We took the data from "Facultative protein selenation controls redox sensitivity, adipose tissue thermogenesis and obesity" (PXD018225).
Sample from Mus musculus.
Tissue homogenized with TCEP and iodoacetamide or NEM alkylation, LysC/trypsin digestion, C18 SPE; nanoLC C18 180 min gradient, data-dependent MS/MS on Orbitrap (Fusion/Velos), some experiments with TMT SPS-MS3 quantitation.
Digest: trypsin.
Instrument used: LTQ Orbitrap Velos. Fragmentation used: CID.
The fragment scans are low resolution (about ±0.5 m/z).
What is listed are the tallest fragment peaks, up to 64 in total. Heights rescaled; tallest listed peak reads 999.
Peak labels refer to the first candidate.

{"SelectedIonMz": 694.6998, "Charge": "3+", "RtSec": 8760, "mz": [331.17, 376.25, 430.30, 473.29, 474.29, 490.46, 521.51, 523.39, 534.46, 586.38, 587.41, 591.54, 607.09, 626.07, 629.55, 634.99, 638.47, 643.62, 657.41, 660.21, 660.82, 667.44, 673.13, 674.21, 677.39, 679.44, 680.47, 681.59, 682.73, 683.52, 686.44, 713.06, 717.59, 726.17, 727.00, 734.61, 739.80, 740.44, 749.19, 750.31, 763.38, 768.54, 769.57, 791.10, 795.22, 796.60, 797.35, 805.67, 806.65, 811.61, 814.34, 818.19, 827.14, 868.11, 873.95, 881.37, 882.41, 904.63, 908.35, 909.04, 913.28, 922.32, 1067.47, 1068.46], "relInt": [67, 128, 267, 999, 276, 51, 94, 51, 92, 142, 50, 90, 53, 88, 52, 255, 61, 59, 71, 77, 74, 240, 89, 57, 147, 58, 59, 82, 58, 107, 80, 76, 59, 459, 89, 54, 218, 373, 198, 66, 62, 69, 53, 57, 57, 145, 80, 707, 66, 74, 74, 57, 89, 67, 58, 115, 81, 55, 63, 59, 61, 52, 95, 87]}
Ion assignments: y1 (376.25); y2 (473.29); y3 (586.38); y4 (814.34); b5 (881.37); b6 (1067.47); b6++ (534.46); b7++ (591.54); b8++ (634.99); b9++ (749.19); b10++ (805.67); b9-H2O++ (739.80); y2 isotope (474.29); y3 isotope (587.41); b5 isotope (882.41)
Peptide: [+229.1629]-FFDELWNSC[+125.0477]LPK[+229.1629] (secure)
Modified residues: a TMT 6/10/11-plex tag on the N-terminus, N-ethylmaleimide on C9 and a TMT 6/10/11-plex tag on K12; Precursor mass error: +3.7 ppm; Bonds covered: 7 of 11; From protein: AP-5 complex subunit beta-1 (Ap5b1, Q3TAP4); Species: Mus musculus; Precursor neutral mass: 2081.078 Da; Residues whose order the peaks leave open: F1-L5